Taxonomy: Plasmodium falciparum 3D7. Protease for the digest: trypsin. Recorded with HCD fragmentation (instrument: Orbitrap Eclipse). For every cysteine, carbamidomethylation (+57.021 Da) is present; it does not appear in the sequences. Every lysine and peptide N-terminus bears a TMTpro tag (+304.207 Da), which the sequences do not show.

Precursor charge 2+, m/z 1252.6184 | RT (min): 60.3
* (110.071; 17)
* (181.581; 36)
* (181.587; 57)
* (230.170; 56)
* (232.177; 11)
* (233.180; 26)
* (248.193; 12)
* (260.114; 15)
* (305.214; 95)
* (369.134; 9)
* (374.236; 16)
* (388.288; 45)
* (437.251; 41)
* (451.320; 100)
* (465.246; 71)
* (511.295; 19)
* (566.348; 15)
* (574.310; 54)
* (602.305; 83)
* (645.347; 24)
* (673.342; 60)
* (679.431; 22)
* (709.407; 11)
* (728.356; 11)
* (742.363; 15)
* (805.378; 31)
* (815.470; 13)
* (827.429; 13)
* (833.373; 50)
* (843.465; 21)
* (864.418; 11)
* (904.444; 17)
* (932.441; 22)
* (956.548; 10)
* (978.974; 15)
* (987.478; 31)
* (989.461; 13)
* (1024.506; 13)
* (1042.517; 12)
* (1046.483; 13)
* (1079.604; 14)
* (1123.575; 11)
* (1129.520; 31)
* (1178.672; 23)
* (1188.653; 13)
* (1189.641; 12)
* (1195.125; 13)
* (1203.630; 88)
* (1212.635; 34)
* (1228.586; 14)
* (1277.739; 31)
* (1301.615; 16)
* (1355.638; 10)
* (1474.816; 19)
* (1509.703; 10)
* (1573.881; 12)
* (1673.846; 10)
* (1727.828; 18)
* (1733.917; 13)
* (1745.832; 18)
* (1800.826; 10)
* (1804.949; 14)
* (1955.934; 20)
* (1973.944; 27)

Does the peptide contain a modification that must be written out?
Yes, it bears phosphorylation on T8.

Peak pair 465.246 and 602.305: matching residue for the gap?
The observed gap, 137.059, agrees with the residue mass of histidine (H), 137.059.

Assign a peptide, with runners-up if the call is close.
CHACVGGT[+79.9663]VVREDIDK
Match confidence: near certain, 99%

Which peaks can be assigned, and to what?
- 451.320: y1
- 566.348: y2
- 679.431: y3
- 1079.604: y6
- 1178.672: y7
- 1277.739: y8
- 465.246: b1
- 602.305: b2
- 673.342: b3
- 833.373: b4
- 932.441: b5
- 989.461: b6
- 1046.483: b7
- 709.407: y10-H3PO4^2+
- 1474.816: y11-H3PO4
- 1573.881: y12-H3PO4
- 827.429: y12-H2O^2+
- 1733.917: y13-H3PO4
- 1804.949: y14-H3PO4
- 1129.520: b8-H3PO4
- 1228.586: b9-H3PO4
- 1727.828: b13-H3PO4
- 864.418: b13-H3PO4^2+
- 1955.934: b15-H3PO4
- 437.251: a1
- 574.310: a2
- 645.347: a3
- 805.378: a4
- 904.444: a5
- 1203.630: parent-H3PO4^2+
- 369.134: HAC internal
- 110.071: imm. H
- 305.214: intact tag

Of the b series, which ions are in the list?
b1, b2, b3, b4, b5, b6 and b7.

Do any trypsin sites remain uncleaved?
Cleavage did not occur after R11; the total is 1.

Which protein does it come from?
RNA helicase (PF3D7_1468700, Q8IKF0), residues 122 to 137.

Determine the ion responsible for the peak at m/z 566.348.
The signal at m/z 566.348 is annotated y2: the last 2 residues (DK), charge 1+.